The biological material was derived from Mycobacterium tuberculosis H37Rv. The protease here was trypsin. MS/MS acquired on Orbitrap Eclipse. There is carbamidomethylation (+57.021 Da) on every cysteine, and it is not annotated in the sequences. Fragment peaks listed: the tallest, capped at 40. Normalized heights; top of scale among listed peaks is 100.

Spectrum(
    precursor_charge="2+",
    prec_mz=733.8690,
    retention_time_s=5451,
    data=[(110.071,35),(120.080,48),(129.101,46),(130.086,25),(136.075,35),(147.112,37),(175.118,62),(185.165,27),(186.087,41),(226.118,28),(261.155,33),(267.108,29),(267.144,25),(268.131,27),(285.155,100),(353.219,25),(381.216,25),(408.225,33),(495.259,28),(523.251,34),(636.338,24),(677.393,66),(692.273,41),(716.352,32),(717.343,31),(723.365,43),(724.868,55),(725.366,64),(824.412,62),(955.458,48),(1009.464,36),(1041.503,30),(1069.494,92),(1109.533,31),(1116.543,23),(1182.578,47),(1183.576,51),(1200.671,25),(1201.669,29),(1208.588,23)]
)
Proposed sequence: QGVINMTSLDFNK
P(correct): 99%
Molecular formula: C63H103N17O21S
Explained intensity: 64%
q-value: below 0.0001
Source protein: Uncharacterized protein Rv1363c (Rv1363c, P9WLZ9)
Residues: 149-161
Neutral mass: 1465.723 Da
Order not shown by the fragments: Q1-G2
Explained peaks: 120.080 F immonium; 129.101 y1-H2O+; 130.086 y1-NH3+; 147.112 y1+; 186.087 b2+; 261.155 y2+; 267.144 b3-H2O+; 268.131 b3-NH3+; 285.155 b3+; 381.216 b4-NH3+; 408.225 y3+; 495.259 b5-NH3+; 523.251 y4+; 636.338 y5+; 723.365 y6+; 724.868 precursor-H2O++; 725.366 precursor-H2O++ isotope; 824.412 y7+; 955.458 y8+; 1041.503 b10-H2O+; 1069.494 y9+; 1182.578 y10+; 1183.576 y10+ isotope